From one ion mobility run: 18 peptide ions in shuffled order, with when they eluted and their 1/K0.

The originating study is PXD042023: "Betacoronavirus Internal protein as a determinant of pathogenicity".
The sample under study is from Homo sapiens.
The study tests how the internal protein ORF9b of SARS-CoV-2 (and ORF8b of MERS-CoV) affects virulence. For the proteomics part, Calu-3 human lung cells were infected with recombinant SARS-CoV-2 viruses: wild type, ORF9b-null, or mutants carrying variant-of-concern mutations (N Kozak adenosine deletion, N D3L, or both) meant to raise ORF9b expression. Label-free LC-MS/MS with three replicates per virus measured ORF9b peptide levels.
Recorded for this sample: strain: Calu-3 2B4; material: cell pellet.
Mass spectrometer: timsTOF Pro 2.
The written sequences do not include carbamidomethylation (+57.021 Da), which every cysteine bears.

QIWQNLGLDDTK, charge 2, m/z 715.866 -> 1/K0 1.024, RT 39.4 min
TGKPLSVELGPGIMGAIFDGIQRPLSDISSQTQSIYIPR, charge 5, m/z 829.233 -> 1/K0 1.092, RT 54.9 min
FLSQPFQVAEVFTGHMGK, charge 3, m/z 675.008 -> 1/K0 0.962, RT 47.5 min
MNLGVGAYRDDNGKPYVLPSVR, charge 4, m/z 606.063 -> 1/K0 0.917, RT 36.6 min
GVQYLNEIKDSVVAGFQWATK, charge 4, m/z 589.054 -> 1/K0 0.880, RT 50.9 min
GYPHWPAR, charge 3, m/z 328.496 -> 1/K0 0.703, RT 19.1 min
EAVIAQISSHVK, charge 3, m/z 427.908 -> 1/K0 0.796, RT 27.2 min
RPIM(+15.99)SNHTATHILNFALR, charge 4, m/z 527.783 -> 1/K0 0.878, RT 28.0 min
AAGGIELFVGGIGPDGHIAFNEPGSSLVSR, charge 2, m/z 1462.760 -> 1/K0 1.461, RT 49.5 min
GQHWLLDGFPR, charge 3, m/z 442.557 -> 1/K0 0.731, RT 39.3 min
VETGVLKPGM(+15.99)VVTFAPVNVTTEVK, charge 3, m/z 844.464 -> 1/K0 1.008, RT 42.6 min
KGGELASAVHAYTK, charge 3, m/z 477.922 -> 1/K0 0.811, RT 17.3 min
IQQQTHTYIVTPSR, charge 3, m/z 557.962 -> 1/K0 0.890, RT 19.7 min
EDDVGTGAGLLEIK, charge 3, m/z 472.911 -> 1/K0 0.845, RT 19.4 min
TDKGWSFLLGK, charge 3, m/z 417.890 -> 1/K0 0.759, RT 38.8 min
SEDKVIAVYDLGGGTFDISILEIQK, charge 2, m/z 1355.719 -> 1/K0 1.438, RT 51.8 min
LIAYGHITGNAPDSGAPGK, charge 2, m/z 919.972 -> 1/K0 1.092, RT 25.6 min
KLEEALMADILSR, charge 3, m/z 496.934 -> 1/K0 0.759, RT 42.2 min